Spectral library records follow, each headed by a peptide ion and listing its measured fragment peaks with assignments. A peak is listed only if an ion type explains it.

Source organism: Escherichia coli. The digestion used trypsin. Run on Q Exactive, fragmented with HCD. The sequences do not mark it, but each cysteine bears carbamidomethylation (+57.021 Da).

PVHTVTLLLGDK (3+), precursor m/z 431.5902
110.072 47 = imm(H)
129.102 62 = y1-H2O
130.087 38 = y1-NH3
147.113 68 = y1
169.134 22 = a2
197.129 8 = b2
209.116 7 = b4-H2O++
218.121 10 = b4++
262.140 28 = y2
264.160 51 = y5-H2O++
309.174 18 = b6-H2O++
319.161 100 = y3
334.188 22 = b3
371.233 6 = y7-H2O++
435.236 28 = b4
439.231 33 = internal HTVT
516.296 19 = b5-H2O
534.302 20 = b5
545.331 53 = y5
617.341 49 = b6-H2O
635.350 20 = b6
658.410 18 = y6
730.424 11 = b7-H2O
759.453 28 = y7
ID confidence: 99%

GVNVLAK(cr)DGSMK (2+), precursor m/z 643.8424
129.102 77 = a2
130.087 12 = y1-NH3
147.113 18 = y1
157.097 46 = b2
185.165 5 = internal VL-CO
186.124 51 = internal VN-CO
213.160 4 = internal VL
214.119 23 = internal VN
268.165 11 = internal AK(cr)
271.140 100 = b3
278.153 7 = y2
327.203 7 = internal NVL
342.213 26 = a4
365.181 7 = y3
370.208 26 = b4
381.250 5 = internal LAK(cr)
422.207 41 = y4
483.293 4 = b5
519.224 6 = y5-H2O
520.209 5 = y5-NH3
537.234 70 = y5
715.347 5 = y6-H2O
733.354 37 = y6
786.385 7 = y7-H2O
804.391 65 = y7
899.464 6 = y8-H2O
917.476 61 = y8
1016.542 9 = y9
ID confidence: 90%